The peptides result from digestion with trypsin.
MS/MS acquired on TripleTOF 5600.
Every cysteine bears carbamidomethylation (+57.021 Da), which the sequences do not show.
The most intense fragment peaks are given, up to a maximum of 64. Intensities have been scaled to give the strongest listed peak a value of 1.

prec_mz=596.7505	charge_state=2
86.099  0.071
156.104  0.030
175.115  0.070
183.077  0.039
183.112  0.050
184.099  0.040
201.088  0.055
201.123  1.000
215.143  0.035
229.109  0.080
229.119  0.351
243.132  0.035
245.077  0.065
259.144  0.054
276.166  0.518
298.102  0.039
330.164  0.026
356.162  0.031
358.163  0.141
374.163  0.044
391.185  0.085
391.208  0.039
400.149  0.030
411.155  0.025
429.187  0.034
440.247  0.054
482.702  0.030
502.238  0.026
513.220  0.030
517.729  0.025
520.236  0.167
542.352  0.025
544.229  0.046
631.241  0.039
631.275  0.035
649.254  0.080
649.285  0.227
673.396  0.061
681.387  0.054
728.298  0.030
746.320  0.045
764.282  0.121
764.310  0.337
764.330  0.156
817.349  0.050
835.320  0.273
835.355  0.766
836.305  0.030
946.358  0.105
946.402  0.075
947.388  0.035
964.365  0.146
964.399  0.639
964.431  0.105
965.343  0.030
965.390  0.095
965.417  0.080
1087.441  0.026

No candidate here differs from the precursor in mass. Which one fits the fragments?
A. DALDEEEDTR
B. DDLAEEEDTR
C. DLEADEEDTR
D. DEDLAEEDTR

C, i.e. DLEADEEDTR.

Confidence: almost certain
Identified fragments:
L/I immonium	86.099
internal-EA-H2O	183.077
internal-EA	201.088
a2	201.123
b2	229.119
internal-DE	245.077
y2-NH3	259.144
y2	276.166
a3	330.164
b3	358.163
y3-NH3	374.163
y8^2	482.702
y4-H2O	502.238
y4	520.236
b5	544.229
y5-H2O	631.275
y5	649.285
y6	764.310
y7-H2O	817.349
y7	835.355
y8-H2O	946.358
y8	964.399